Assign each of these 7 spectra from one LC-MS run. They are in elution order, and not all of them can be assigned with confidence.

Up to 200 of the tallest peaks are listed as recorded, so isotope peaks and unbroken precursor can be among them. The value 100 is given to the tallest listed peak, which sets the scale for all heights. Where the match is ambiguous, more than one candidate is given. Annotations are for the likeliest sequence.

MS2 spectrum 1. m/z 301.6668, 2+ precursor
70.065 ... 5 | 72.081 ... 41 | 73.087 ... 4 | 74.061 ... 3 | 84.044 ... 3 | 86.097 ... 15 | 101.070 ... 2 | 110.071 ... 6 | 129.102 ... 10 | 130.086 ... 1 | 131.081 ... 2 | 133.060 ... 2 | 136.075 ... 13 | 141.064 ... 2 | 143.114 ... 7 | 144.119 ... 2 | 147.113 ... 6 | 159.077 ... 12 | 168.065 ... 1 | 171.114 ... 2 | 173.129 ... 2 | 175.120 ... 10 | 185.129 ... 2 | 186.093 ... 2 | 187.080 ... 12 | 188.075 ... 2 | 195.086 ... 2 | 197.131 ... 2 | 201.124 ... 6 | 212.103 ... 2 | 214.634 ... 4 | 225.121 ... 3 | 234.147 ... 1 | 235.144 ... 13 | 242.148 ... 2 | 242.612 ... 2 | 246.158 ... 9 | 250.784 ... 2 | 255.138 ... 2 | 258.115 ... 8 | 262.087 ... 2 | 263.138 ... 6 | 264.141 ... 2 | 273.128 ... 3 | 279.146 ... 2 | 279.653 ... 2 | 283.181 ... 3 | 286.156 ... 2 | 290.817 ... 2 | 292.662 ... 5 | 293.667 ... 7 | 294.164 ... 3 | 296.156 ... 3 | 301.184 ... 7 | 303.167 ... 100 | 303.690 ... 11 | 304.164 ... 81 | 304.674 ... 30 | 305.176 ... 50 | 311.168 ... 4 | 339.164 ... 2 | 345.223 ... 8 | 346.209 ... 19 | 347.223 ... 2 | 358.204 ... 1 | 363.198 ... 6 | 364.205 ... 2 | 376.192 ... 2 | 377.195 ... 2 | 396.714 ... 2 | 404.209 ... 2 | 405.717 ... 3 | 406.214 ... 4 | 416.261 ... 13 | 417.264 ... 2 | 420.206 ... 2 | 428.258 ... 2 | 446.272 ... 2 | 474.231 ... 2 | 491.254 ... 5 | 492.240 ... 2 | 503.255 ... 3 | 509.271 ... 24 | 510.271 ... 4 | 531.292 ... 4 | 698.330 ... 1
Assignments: no ion series assigned
Matches: none found

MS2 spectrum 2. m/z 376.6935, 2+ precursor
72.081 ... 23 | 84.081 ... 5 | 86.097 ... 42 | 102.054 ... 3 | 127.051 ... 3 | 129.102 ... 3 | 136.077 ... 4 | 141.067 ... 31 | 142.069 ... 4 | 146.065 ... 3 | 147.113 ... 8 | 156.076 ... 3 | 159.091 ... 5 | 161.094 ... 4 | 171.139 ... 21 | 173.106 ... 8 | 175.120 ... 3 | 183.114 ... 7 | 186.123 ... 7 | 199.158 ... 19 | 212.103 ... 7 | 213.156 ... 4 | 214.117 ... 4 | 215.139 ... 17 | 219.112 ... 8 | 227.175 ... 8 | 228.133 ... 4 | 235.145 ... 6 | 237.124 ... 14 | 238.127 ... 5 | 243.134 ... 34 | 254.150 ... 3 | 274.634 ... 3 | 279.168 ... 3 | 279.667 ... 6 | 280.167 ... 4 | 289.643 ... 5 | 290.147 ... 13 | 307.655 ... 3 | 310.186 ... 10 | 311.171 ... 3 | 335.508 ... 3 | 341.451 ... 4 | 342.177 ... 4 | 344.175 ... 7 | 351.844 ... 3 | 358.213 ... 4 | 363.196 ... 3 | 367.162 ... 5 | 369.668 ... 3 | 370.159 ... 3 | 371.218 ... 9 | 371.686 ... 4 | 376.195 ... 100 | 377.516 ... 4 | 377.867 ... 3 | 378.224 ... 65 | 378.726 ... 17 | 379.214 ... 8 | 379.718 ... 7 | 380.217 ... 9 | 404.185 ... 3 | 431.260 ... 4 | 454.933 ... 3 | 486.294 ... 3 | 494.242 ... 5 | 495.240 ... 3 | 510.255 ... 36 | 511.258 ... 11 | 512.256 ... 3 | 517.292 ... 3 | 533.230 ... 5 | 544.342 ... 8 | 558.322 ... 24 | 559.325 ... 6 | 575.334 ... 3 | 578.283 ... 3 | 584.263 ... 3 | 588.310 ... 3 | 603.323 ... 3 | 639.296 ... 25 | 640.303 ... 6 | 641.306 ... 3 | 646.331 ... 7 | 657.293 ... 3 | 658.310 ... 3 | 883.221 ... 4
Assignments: no ion series assigned
Matches: unidentified

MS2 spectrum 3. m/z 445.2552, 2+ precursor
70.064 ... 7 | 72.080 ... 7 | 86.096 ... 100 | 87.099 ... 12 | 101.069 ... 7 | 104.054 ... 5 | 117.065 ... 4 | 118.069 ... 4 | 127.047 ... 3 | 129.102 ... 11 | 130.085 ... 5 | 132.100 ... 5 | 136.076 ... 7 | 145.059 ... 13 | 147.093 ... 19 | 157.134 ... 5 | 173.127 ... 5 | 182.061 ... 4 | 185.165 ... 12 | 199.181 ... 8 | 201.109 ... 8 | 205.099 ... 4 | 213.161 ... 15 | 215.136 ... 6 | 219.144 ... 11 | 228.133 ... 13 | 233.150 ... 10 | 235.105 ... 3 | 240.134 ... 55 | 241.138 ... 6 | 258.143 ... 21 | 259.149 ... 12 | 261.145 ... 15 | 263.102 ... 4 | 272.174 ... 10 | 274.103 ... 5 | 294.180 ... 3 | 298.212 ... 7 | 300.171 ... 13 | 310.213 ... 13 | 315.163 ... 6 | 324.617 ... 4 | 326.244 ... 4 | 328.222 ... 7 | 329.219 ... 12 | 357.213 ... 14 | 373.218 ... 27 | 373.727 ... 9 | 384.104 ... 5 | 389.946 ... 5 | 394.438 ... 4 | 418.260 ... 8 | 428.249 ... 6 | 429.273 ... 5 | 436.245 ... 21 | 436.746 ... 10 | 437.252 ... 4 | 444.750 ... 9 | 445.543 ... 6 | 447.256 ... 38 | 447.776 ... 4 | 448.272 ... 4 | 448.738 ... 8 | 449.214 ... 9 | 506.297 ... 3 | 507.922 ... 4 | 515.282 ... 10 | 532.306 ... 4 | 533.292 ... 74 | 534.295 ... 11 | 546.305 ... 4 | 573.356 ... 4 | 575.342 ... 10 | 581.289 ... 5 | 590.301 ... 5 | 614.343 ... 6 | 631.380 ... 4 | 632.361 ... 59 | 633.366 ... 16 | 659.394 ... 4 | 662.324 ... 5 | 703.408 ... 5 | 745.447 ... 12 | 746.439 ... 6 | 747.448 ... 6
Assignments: no ion series assigned
Matches: no peptide assigned

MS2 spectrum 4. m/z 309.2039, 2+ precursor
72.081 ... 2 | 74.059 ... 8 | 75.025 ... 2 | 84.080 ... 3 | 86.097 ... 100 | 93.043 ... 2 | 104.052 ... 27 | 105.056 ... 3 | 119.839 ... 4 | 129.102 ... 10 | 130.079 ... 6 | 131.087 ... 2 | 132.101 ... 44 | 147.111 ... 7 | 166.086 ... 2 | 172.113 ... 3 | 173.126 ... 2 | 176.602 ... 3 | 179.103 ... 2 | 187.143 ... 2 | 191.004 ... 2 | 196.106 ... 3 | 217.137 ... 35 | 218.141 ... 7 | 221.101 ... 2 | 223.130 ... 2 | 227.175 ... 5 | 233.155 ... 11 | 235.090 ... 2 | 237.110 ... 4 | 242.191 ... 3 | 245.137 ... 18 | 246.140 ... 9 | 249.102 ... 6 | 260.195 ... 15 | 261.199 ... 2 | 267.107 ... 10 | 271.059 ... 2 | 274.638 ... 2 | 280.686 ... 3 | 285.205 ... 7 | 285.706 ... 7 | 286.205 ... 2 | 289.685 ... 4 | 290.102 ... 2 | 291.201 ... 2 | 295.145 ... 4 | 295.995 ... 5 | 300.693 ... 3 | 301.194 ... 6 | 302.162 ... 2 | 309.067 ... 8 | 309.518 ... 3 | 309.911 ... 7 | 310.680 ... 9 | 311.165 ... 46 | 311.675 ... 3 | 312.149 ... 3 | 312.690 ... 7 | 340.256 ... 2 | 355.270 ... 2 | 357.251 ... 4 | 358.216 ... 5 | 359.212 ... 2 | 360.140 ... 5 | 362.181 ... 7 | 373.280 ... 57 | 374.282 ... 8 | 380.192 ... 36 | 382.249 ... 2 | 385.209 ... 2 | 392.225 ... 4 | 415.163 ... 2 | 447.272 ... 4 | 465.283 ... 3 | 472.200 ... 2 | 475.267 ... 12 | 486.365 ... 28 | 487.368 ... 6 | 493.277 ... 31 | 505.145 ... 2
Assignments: no ion series assigned
Matches: none found

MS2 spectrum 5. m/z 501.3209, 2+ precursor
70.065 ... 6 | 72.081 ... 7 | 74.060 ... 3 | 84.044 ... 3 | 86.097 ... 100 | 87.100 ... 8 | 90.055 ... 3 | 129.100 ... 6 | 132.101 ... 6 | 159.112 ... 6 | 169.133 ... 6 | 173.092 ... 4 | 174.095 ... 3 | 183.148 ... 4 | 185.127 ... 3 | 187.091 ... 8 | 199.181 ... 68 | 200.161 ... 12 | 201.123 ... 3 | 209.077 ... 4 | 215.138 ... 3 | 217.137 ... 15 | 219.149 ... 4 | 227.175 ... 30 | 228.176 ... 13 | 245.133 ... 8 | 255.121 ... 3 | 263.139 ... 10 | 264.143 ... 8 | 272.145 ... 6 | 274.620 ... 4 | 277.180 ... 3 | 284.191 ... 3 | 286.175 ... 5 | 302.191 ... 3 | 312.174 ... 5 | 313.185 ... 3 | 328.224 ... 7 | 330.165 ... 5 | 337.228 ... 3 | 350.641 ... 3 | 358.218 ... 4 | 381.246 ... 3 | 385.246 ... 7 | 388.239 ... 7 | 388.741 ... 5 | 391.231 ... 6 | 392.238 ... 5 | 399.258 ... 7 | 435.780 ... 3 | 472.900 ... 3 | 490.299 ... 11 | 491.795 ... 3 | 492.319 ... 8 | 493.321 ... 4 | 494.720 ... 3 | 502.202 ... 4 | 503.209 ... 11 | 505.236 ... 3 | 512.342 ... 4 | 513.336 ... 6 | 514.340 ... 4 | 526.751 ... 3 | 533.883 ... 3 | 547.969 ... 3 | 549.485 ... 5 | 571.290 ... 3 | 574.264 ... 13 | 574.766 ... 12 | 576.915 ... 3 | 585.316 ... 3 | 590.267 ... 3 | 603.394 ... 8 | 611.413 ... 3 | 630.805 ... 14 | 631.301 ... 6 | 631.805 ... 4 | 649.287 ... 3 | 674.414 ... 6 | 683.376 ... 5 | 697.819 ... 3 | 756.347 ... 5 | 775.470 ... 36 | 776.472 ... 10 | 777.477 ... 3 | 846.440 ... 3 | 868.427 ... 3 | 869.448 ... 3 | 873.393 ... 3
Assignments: no ion series assigned
Matches: none found

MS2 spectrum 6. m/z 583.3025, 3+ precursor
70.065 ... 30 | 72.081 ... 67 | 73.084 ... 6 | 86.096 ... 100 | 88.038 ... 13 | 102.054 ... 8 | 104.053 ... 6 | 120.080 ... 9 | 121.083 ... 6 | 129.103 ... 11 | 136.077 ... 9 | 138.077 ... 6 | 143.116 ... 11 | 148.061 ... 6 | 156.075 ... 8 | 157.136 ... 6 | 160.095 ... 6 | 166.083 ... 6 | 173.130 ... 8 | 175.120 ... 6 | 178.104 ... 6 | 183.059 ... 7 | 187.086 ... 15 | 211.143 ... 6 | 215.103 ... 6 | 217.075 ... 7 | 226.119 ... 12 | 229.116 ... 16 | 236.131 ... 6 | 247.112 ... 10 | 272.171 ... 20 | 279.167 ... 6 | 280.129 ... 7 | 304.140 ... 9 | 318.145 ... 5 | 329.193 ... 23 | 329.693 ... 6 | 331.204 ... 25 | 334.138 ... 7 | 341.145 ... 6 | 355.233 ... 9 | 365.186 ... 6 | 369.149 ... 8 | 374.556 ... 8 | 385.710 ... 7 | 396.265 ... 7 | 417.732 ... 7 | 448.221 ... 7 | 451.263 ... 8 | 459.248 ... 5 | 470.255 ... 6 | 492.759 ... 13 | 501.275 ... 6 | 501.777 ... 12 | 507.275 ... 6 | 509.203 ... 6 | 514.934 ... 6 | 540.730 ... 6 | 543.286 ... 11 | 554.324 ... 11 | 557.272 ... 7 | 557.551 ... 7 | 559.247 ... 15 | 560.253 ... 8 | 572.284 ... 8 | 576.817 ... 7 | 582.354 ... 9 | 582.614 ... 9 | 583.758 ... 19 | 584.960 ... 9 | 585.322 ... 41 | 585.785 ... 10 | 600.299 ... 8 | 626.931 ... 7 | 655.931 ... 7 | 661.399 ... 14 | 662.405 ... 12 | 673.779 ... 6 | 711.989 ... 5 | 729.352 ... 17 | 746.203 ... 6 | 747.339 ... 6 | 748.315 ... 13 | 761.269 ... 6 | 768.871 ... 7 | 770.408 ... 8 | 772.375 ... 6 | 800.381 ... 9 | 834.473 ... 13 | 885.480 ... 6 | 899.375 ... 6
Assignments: no ion series assigned
Matches: not identified

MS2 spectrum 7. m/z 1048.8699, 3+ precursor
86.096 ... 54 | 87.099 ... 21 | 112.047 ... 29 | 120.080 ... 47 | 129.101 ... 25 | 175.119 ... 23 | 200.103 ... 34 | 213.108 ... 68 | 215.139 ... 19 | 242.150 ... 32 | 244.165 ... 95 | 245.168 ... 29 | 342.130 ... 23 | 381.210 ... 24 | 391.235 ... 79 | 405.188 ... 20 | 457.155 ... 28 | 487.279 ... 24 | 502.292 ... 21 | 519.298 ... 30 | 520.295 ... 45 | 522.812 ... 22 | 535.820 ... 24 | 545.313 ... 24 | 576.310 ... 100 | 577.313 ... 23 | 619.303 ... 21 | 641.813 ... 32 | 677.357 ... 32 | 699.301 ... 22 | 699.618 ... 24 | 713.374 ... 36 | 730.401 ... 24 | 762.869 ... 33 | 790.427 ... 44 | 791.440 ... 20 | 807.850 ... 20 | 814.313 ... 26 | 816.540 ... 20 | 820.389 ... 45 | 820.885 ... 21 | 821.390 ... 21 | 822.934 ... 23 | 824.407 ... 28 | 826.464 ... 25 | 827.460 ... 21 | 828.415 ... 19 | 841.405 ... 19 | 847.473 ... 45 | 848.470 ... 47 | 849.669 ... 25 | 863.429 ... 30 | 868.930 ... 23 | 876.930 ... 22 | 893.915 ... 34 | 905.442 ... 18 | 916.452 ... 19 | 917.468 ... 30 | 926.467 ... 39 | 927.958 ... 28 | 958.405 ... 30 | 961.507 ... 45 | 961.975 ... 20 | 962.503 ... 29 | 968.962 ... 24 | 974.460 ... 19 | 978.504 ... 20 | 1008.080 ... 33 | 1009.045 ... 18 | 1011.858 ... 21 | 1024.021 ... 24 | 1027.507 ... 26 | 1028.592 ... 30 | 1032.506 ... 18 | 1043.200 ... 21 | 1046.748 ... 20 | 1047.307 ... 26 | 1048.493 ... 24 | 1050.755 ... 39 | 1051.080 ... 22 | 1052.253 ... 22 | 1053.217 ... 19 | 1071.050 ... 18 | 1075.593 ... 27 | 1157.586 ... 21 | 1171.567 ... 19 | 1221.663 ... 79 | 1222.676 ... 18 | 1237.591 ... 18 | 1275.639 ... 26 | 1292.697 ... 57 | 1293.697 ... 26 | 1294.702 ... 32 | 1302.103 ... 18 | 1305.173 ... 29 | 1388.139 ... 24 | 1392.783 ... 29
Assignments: no ion series assigned
Matches: unknown
Several fragments fit a peptide of similar m/z: LQLDKDLPDEDIEDIVAFLNGLTGQFPK, 3+, precursor 1048.54. Ions: b2 242.150, y2 244.165, y3 391.235, y5 576.310, y6 677.357, b7 826.464, y8 847.473, y9 961.507, y11 1221.663, y12 1292.697

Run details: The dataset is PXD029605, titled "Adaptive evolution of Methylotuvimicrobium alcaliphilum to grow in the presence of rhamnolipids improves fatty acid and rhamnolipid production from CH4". The sample comes from Methylotuvimicrobium alcaliphilum 20Z. Recorded for this sample: material: cells; medium: Pi medium with methane. The peptides come from proteins digested with trypsin. The instrument in this experiment was 6550 iFunnel Q-TOF LC/MS.